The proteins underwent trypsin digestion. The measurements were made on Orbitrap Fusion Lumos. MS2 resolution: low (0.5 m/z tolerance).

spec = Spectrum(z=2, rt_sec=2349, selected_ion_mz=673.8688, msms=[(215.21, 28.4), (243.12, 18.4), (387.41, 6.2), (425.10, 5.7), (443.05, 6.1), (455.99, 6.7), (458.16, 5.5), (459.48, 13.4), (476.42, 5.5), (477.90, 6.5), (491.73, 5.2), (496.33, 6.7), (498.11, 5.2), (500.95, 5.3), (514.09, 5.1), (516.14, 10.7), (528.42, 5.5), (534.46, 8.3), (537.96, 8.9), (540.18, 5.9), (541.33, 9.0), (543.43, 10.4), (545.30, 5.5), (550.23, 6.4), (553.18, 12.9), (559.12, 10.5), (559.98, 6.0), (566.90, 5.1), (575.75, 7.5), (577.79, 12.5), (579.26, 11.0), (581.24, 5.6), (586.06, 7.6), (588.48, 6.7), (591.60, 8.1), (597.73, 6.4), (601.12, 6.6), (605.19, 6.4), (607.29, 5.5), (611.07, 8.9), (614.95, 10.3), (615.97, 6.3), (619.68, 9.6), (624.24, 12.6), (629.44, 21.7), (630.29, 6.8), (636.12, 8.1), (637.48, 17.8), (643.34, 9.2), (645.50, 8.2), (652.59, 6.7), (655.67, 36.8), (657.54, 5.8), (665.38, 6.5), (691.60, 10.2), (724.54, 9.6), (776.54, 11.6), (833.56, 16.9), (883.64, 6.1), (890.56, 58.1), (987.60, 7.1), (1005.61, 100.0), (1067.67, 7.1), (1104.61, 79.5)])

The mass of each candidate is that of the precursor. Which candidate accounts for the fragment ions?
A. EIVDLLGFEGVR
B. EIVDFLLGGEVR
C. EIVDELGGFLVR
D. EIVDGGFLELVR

D, that is, EIVDGGFLELVR. Looking at matched b and y ions, we get 6 for A, 6 for B, 9 for C and 11 for D.

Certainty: 0.99
Marked peaks: 387.41 [y3]; 629.44 [y5]; 776.54 [y6]; 833.56 [y7]; 890.56 [y8]; 1005.61 [y9]; 1104.61 [y10]; 243.12 [b2]; 987.60 [y9-H2O]; 496.33 [b5-H2O]; 215.21 [a2]; 553.18 [y10++ or b6-H2O]; 630.29 [y5 iso1]